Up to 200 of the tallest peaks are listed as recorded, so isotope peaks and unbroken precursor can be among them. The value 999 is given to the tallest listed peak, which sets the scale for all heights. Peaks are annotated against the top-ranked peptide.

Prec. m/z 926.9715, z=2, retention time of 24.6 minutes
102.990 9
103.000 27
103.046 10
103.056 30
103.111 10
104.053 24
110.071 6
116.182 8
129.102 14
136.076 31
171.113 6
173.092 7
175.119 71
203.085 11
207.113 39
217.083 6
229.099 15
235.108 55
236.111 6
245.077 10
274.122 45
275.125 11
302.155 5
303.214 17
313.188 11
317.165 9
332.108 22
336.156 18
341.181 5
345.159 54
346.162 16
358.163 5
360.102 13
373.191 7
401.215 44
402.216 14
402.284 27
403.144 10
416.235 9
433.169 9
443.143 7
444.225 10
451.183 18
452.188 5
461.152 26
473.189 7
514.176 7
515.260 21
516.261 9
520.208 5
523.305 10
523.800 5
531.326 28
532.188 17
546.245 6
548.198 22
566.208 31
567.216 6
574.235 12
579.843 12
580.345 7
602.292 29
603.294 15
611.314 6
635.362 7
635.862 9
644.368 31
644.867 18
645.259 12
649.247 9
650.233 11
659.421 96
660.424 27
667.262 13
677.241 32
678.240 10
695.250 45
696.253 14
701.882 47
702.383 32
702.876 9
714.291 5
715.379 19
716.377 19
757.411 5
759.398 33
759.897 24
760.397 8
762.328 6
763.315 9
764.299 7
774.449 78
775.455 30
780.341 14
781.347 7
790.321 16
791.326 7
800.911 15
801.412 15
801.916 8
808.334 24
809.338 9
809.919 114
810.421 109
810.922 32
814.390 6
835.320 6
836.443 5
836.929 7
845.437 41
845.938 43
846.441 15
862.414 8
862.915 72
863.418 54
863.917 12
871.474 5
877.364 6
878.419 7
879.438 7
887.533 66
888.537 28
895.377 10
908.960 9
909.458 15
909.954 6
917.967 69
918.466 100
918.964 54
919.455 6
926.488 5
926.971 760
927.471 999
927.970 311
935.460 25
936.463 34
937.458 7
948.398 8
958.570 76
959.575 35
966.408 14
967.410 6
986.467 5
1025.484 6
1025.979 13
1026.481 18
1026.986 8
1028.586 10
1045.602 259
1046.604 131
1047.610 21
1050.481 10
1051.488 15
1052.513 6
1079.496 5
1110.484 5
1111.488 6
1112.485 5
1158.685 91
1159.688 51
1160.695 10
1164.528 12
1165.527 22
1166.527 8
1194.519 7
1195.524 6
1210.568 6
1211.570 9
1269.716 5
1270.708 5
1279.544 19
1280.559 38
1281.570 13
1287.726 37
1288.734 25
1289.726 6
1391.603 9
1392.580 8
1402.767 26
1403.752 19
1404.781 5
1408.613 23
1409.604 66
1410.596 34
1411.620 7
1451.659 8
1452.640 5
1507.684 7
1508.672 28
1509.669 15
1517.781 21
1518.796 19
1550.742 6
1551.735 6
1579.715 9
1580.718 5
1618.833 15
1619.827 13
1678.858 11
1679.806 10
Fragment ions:
175.119  y1 +R
303.214  y2 +K
402.284  y3 +V
531.326  y4 +E
659.421  y5 +K
774.449  y6 +D
887.533  y7 +I
958.570  y8 +A
1045.602  y9 +S
523.305  y9²⁺
1158.685  y10 +I
579.843  y10²⁺
1287.726  y11 +E
644.368  y11²⁺
1402.767  y12 +D
701.882  y12²⁺
1517.781  y13 +D
759.398  y13²⁺
1618.833  y14 +T
809.919  y14²⁺
845.437  y15²⁺ +A
235.108  b2 +YA
336.156  b3 +T
451.183  b4 +D
566.208  b5 +D
695.250  b6 +E
808.334  b7 +I
895.377  b8 +S
966.408  b9 +A
1079.496  b10 +I
1194.519  b11 +D
1451.659  b13 +KE
1269.716  y11-H2O
1270.708  y11-NH3
635.362  y11-H2O²⁺
800.911  y14-H2O²⁺
836.929  y15-NH3²⁺
433.169  b4-H2O
548.198  b5-H2O
677.241  b6-H2O
790.321  b7-H2O
877.364  b8-H2O
948.398  b9-H2O
207.113  a2
667.262  a6
780.341  a7
1166.527  a11
917.967  parent-H2O²⁺
926.971  parent²⁺
173.092  int. AT
217.083  int. TD
245.077  int. DE
332.108  int. TDD
358.163  int. DEI
360.102  int. DDE
403.144  int. ATDD
461.152  int. TDDE
473.189  int. DDEI
136.076  immonium Y
236.111  b2 iso1
452.188  b4 iso1
567.216  b5 iso1
580.345  y10²⁺ iso1
635.862  y11-H2O²⁺ iso1
644.867  y11²⁺ iso1
660.424  y5 iso1
678.240  b6-H2O iso1
696.253  b6 iso1
702.383  y12²⁺ iso1
759.897  y13²⁺ iso1
760.397  y13²⁺ iso2
775.455  y6 iso1
781.347  a7 iso1
791.326  b7-H2O iso1
801.412  y14-H2O²⁺ iso1
801.916  y14-H2O²⁺ iso2
809.338  b7 iso1
810.421  y14²⁺ iso1
810.922  y14²⁺ iso2
845.938  y15²⁺ iso1
846.441  y15²⁺ iso2
888.537  y7 iso1
918.466  parent-H2O²⁺ iso1
918.964  parent-H2O²⁺ iso2
927.471  parent²⁺ iso1
927.970  parent²⁺ iso2
959.575  y8 iso1
967.410  b9 iso1
1046.604  y9 iso1
1047.610  y9 iso2
1159.688  y10 iso1
1160.695  y10 iso2
1195.524  b11 iso1
1288.734  y11 iso1
1518.796  y13 iso1
1619.827  y14 iso1
Possible peptides: {"YATDDEISAIDKEVKR": 0.99}
Modifications: none | Formula: C79H129N21O30 | Calculated monoisotopic mass: 1851.9214 Da | Bonds covered: 15 of 15 | Organism: Cellulophaga lytica | Neutral mass: 1851.928 Da | Residues whose order the peaks leave open: none
Likely interfering peptide: AAMAVEDNDGYLSNPER (2+), giving b3 274.122, b4 345.159, y3 401.215, b5 444.225, y4 515.260, y5 602.292, y6 715.379, y8 935.460, y9 1050.481, y10 1164.528

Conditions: Species in the dataset: Cellulophaga lytica and Pseudosulfitobacter pseudonitzschiae. Sample conditions: material: cells from agar colonies; medium: RMAR agar (1.2% agar). The protease used was trypsin. MS/MS on Orbitrap Exploris 480, fragmentation by HCD.